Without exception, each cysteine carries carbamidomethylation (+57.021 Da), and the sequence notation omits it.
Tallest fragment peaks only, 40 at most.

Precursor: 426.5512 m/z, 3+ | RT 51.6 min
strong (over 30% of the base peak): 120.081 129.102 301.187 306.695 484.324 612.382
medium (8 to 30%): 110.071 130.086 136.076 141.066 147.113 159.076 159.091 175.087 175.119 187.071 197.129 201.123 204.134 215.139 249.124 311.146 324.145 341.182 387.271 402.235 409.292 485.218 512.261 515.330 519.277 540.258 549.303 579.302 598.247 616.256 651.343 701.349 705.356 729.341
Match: LM(+15.99)HSMLFTPGK
P(correct): 0.85
Could also be: LMHSM(+15.99)LFTPGK (confidence 0.10)
These differ only in where the modification sits.
Modified residues: oxidation on M2 | Precursor neutral mass: 1276.632 Da | Order taken from the database: L1-S4
Assignments (first sequence):
m/z 110.071: Imm-H
m/z 120.081: Imm-F
m/z 129.102: y1-H2O
m/z 130.086: y1-NH3
m/z 147.113: y1
m/z 197.129: b2-CH4SO
m/z 204.134: y2
m/z 249.124: internal FT
m/z 301.187: y3
m/z 402.235: y4
m/z 485.218: b4
m/z 549.303: y5
m/z 598.247: b5-H2O
m/z 616.256: b5
m/z 701.349: a6
m/z 729.341: b6

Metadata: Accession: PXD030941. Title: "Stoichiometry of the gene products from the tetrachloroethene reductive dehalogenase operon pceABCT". Sonication lysis, ultracentrifugation into soluble and membrane fractions, RapiGest, reduction/alkylation, Trypsin/LysC digestion, C18 stage tip; nanoLC C18 150 min gradient on Orbitrap Exploris 480, DDA top10 HCD. The protein sample was treated with trypsin for digestion. Instrument of acquisition: Orbitrap Exploris 480.